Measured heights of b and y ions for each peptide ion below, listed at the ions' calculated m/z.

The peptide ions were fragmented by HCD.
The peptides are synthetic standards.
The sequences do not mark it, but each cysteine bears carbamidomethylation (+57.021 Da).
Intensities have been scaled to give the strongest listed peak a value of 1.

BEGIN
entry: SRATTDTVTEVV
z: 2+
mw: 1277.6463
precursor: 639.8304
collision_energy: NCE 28
# Product m/z	Relative intensity	annotation
217.155	0.27	y2
367.177	0.02	b7 2+
416.712	0.09	b8 2+
447.245	0.04	y4
467.235	0.16	b9 2+
531.757	0.26	b10 2+
581.291	0.14	b11 2+
632.300	0.07	b6
733.348	0.11	b7
832.416	0.35	b8
933.464	0.15	b9
1062.506	1.00	b10
1161.575	0.08	b11
END

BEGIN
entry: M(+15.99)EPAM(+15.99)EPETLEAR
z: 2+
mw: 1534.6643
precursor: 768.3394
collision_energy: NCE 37
# Product m/z	Relative intensity	annotation
175.119	0.10	y1
246.156	0.20	y2
277.085	0.17	b2
374.138	0.05	b3
375.199	0.05	y3
408.217	0.04	y7 2+
445.175	0.15	b4
488.283	0.05	y4
546.255	0.04	y9 2+
589.330	0.13	y5
630.300	0.08	y11 2+
718.373	0.06	y6
815.426	1.00	y7
944.468	0.27	y8
1091.504	0.10	y9
1162.541	0.07	y10
1259.594	0.10	y11
END

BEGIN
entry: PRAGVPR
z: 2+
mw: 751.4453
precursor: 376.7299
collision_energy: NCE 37
# Product m/z	Relative intensity	annotation
175.119	0.82	y1
254.161	0.34	b2
272.172	0.30	y2
328.204	0.11	y6 2+
382.220	0.26	b4
428.262	0.31	y4
481.288	0.75	b5
499.299	1.00	y5
578.341	0.12	b6
655.400	0.04	y6
END

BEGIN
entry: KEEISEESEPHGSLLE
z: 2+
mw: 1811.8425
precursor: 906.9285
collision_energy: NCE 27
# Product m/z	Relative intensity	annotation
258.145	0.16	b2
261.145	0.17	y2
387.187	0.19	b3
500.271	0.25	b4
587.304	0.10	b5
648.291	0.21	b11 2+
655.341	0.10	y6
676.802	0.29	b12 2+
716.346	0.13	b6
720.318	0.83	b13 2+
752.394	0.85	y7
776.860	0.93	b14 2+
833.402	1.00	b15 2+
845.389	0.19	b7
881.436	0.07	y8
932.421	0.09	b8
968.468	0.18	y9
1061.463	0.49	b9
1097.511	0.13	y10
1226.554	0.09	y11
1295.575	0.17	b11
1313.586	0.24	y12
1426.670	0.08	y13
END

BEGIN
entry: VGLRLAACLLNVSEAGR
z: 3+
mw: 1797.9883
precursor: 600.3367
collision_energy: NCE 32
# Product m/z	Relative intensity	annotation
175.119	0.06	y1
232.140	0.04	y2
303.178	0.15	y3
341.224	0.04	b7 2+
421.239	0.21	b8 2+
426.282	0.02	b4
432.220	0.16	y4
477.781	0.12	b9 2+
519.252	0.97	y5
534.323	0.02	b10 2+
539.366	0.02	b5
591.345	0.04	b11 2+
610.404	0.07	b6
618.321	0.34	y6
640.879	0.09	b12 2+
681.441	0.23	b7
732.363	1.00	y7
841.471	0.56	b8
845.448	0.29	y8
850.467	0.02	y16 2+
954.555	0.58	b9
958.532	0.06	y9
1067.639	0.13	b10
1181.682	0.10	b11
END

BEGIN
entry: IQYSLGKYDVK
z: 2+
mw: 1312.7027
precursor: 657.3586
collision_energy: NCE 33
# Product m/z	Relative intensity	annotation
147.113	0.27	y1
242.150	0.91	b2
246.181	0.60	y2
361.208	0.05	y3
405.213	0.09	b3
411.740	0.01	y7 2+
455.256	0.02	y8 2+
492.245	0.04	b4
524.271	0.13	y4
536.787	0.12	y9 2+
600.817	0.15	y10 2+
605.329	0.01	b5
652.366	0.06	y5
662.351	0.02	b6
709.388	0.31	y6
790.446	0.01	b7
822.472	0.17	y7
909.504	0.44	y8
953.509	0.01	b8
1068.536	0.22	b9
1072.567	1.00	y9
1167.604	0.02	b10
1200.626	0.04	y10
END

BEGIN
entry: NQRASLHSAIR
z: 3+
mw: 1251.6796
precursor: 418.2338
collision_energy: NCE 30
# Product m/z	Relative intensity	annotation
175.119	0.28	y1
279.143	0.02	b5 2+
288.203	0.04	y2
292.169	0.30	y5 2+
359.240	0.19	y3
399.210	0.04	b3
404.215	0.12	b7 2+
427.746	0.05	y8 2+
446.272	1.00	y4
447.731	0.04	b8 2+
483.249	0.02	b9 2+
505.796	0.02	y9 2+
557.279	0.22	b5
569.826	0.04	y10 2+
583.331	0.20	y5
670.363	0.57	b6
END

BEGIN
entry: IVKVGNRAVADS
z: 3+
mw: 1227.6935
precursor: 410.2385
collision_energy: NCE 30
# Product m/z	Relative intensity	annotation
106.050	1.00	y1
213.160	0.31	b2
221.077	0.31	y2
292.114	0.02	y3
341.255	0.05	b3
384.248	0.03	b7 2+
419.767	0.10	b8 2+
440.323	0.12	b4
469.301	0.13	b9 2+
504.819	0.07	b10 2+
508.778	0.12	y10 2+
558.312	0.07	y11 2+
562.333	0.13	b11 2+
732.363	0.01	y7
789.385	0.08	y8
838.526	0.01	b8
888.453	0.11	y9
END